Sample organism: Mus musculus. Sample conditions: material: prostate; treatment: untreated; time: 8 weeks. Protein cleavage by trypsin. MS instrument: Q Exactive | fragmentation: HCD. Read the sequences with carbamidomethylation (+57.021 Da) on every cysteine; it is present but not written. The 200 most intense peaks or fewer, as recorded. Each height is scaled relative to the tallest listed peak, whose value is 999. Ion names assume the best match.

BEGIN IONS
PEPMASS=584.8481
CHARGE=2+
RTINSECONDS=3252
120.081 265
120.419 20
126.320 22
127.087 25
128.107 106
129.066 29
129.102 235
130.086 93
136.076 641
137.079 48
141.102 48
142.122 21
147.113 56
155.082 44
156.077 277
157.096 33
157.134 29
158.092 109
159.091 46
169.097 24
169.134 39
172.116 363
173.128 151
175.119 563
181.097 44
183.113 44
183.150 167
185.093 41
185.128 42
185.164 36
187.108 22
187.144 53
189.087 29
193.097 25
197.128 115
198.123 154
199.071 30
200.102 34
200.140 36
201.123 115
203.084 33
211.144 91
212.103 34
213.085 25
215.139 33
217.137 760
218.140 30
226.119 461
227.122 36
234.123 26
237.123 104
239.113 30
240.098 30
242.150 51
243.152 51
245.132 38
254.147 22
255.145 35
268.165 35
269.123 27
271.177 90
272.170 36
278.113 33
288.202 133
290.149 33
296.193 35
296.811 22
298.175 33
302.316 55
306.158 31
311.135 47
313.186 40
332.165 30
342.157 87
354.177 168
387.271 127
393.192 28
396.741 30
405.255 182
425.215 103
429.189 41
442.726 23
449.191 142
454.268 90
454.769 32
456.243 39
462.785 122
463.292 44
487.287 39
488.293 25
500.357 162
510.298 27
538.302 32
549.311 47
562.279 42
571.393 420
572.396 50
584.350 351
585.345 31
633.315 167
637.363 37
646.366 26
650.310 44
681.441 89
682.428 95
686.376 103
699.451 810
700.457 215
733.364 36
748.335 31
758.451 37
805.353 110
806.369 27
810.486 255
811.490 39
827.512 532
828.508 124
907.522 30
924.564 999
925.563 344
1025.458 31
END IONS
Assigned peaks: 175.12 = y1 +R; 288.20 = y2 +I; 387.27 = y3 +V; 500.36 = y4 +L; 571.39 = y5 +A; 699.45 = y6 +Q; 827.51 = y7 +Q; 924.56 = y8 +P; 462.79 = y8^2; 245.13 = b2 +MI; 158.09 = y1-NH3; 271.18 = y2-NH3; 682.43 = y6-NH3; 810.49 = y7-NH3; 454.27 = y8-NH3^2; 217.14 = a2; 157.13 = internal AL-CO; 183.15 = internal IP-CO; 185.13 = internal AL; 198.12 = internal PQ-CO; 200.10 = internal QA; 211.14 = internal IP; 226.12 = internal PQ; 313.19 = internal QAL; 354.18 = internal PQQ; 425.22 = internal PQQA; 538.30 = internal PQQAL; 637.36 = internal PQQALV; 218.14 = a2+i; 227.12 = internal PQ+i; 454.77 = y8-NH3^2+i; 463.29 = y8^2+i; 572.40 = y5+i; 700.46 = y6+i; 811.49 = y7-NH3+i; 925.56 = y8+i
Candidates:
1. MIPQQALVIR	secure, 99%
Mods: none
Precursor error: +1.6 ppm
Matched intensity: 55%
Bonds covered: 8 of 9
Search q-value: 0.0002
Source protein: Potassium-transporting ATPase alpha chain 2 (Atp12a, Q9Z1W8)
Stretches of unproven order: M1-I2